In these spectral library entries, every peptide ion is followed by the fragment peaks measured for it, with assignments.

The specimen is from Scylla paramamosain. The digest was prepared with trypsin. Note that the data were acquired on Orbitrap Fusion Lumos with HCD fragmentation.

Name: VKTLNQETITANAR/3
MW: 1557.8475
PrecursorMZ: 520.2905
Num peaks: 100
101.071 10 imm. Q
102.055 9 imm. E
110.071 28
112.087 5 imm. R-NH3
113.071 3
115.087 5
116.071 5
120.081 10
127.087 8
129.066 4
129.102 77
130.086 4
132.077 7
136.076 13
141.066 3
141.102 5
143.118 7
145.097 12 int TA-CO
147.113 6
155.082 5 int TA-H2O
156.077 3
157.109 3 y1-H2O
158.093 20 y1-NH3
167.082 4
169.097 3
169.134 5
171.113 5
173.092 9 int TA
175.119 48 y1
178.303 14
183.149 4
185.092 4
185.129 3
186.087 11 int AN
186.124 3
187.144 33 int TL-CO
195.077 3
197.129 7 int TL-H2O
199.108 4
203.103 3 int ET-CO
211.145 3 b2-NH3
212.103 4
212.140 3
213.087 5 int ET-H2O
215.139 13 int TL
226.083 7
226.119 4
228.171 11 b2
229.130 11 y2-NH3
231.098 4 int ET
240.134 6
241.082 4
243.109 17 int NQ
246.156 10 y2
253.093 6
256.129 3
257.125 3 int ANA
258.109 4 int QE
258.146 4
276.167 4
283.141 3
287.135 6 int TAN
299.062 7
301.058 5
311.171 4 int TLN-H2O
311.208 4 b3-H2O
326.146 8
329.183 5 int TLN
329.219 5 b3
339.167 3
341.145 4
343.173 17 y3-NH3
353.219 4
355.125 4
358.172 4 int TANA
360.199 21 y3
371.229 6
372.152 5 int NQE
389.251 3
414.210 6 y4-NH3
431.236 38 y4
438.163 4
440.251 6
457.242 4 int TLNQ
474.304 4
488.258 8
515.257 7 y5-NH3
532.284 100 y5
542.270 3
568.310 3
612.309 7
612.383 3
640.377 3
645.368 35 y6
684.403 3 b6
686.385 4
728.404 4 y7-H2O
746.416 24 y7
857.446 4 y8-H2O
875.459 5 y8
Assignment confidence: 0.99

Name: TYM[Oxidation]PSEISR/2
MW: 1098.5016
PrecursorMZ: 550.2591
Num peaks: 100
101.071 30
102.055 7 imm. E
110.071 26
112.076 19
112.087 22 imm. R-NH3
113.071 16
115.087 11
116.071 8
120.081 17
124.039 6
127.087 10
129.102 24
136.043 11
136.076 34 imm. Y
139.087 8
141.102 7
147.113 6
149.045 9
150.055 12
151.063 23
155.082 10
157.097 64
157.108 7 y1-H2O
158.093 21 y1-NH3
167.056 15
167.082 14
168.065 8
175.119 100 y1
178.305 15
181.097 10
184.108 6
185.092 20
192.069 17
192.102 6
193.097 8
200.127 7
212.103 8
213.087 11
214.053 13
221.085 19
225.043 29
225.171 6
230.081 12
230.114 7
237.090 36
237.124 81 a2
239.095 53
245.125 11 y2-NH3
247.075 12
256.129 6
262.151 14 y2
265.086 20
265.119 13 b2
284.124 14
295.104 9
296.124 14 int PSE-H2O
299.062 22
305.161 10
314.135 23 int PSE
314.716 12
322.188 26
348.155 9 b3-CH4SO
349.227 54
375.235 15 y3
386.204 15
398.216 6
399.222 8
426.210 8
427.219 8 int PSEI
427.278 13
451.243 8
469.253 7
497.246 7
504.278 6 y4
508.250 6
509.255 7
515.260 7
523.336 7
528.277 8
535.774 8
540.362 6
541.346 11
541.805 7
566.268 6
572.359 6
589.281 6
591.310 16 y5
605.304 34
606.307 43
663.324 20
670.352 10 y6-H2O
671.337 6 y6-NH3
680.420 13
688.363 97 y6
697.447 11
707.356 9
744.377 8
771.400 33 y7-CH4SO
818.386 9
835.408 11
Assignment confidence: 0.99

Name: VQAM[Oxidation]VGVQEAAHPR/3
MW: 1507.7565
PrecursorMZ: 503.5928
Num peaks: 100
101.071 28 imm. Q
102.055 19 imm. E
105.066 8
110.071 81 imm. H
112.087 13 imm. R-NH3
115.087 16
116.071 9
117.102 36
120.081 38
127.087 28
129.066 9
129.102 100
130.086 20
136.076 45
138.055 54
141.102 29
147.113 26
149.045 8
152.071 7
155.082 23
155.118 12
157.097 10
158.092 23 y1-NH3
159.076 7
167.056 15
167.082 11
169.097 22
169.134 24
171.113 7
173.128 8
175.119 94 y1
178.303 45
181.061 8
183.113 12
187.144 11
194.081 15
197.128 15
198.123 8
199.108 9
200.103 8
200.140 11 a2
201.123 12
202.053 19
203.066 12
205.119 8 y3^2
209.092 9
209.103 13
211.108 24 b2-NH3
212.103 8
212.139 9
213.087 8
216.098 10
219.080 43
219.117 18
226.119 18
226.155 13
228.134 42 b2
235.119 10
240.098 8
240.135 12
241.082 8
244.129 9
244.166 10
247.111 8
254.150 20
254.161 7 y2-H2O
255.145 24 y2-NH3
258.109 12
272.172 91 y2
280.141 14 int AAH
294.145 9
299.062 20
299.171 18 b3
300.062 14
303.178 10
312.156 7
330.112 31
344.977 9
375.170 9 int AM[Oxidation]VG
392.204 10 y3-NH3
395.702 7 y7-H2O^2
401.185 8
409.183 8 int EAAH
409.231 23 y3
411.170 10
446.207 13 b4
480.268 34 y4
529.274 21
538.299 9 b6-CH4SO
551.305 68 y5
602.296 7 b6
680.347 51 y6
730.348 9
790.394 7 y7-H2O
791.379 27 y7-NH3
808.406 56 y7
907.473 14 y8
947.470 7 y9-NH3
964.496 58 y9
1063.567 24 y10
Assignment confidence: 0.99

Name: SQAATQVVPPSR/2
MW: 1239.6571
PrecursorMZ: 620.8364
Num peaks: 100
101.071 18 imm. Q
102.055 23
105.066 18
110.071 70
112.087 22 imm. R-NH3
115.087 13
116.071 10
120.081 17
127.087 28
129.066 15
129.102 100
130.086 38
136.076 37
141.102 14
143.082 13
147.113 44
155.082 19
155.118 9
157.108 11 y1-H2O
157.134 15
158.092 20 y1-NH3
159.113 9
169.097 13
169.134 19
171.077 13
173.092 17
173.129 20
175.119 96 y1
178.299 12
178.306 21
181.061 14
183.113 12
185.092 14
185.128 13
185.165 33
195.076 9
195.088 13
195.113 10
197.128 9
199.071 14 b2-NH3
201.087 11
205.097 12
212.139 10
213.160 11
216.098 56 b2
226.119 14
227.102 9
230.114 12
230.150 9
232.120 13
238.119 11
240.098 12
240.134 13
244.166 12
247.083 9
248.161 19
249.098 18
254.150 19
255.145 13
256.129 16
264.109 10
269.124 10 b3-H2O
272.172 10
277.094 17
282.145 19 int PPS
287.135 31 b3
300.156 82
304.166 17
310.143 10
317.182 21
329.182 9 int TQV
334.115 30
342.177 11 y3-NH3
351.141 23
359.204 11 y3
396.224 16
435.745 11
439.230 38 y4-NH3
440.136 16
441.225 10
453.188 29
456.257 98 y4
481.183 48
498.209 28
529.273 9
552.257 16
555.326 21 y5
580.252 28
587.203 11
597.278 10
654.394 22 y6
660.315 10
730.373 19
760.355 11
782.449 13 y7
858.470 22
883.498 24 y8
954.537 13 y9
957.534 12
1025.574 18 y10
Assignment confidence: 0.99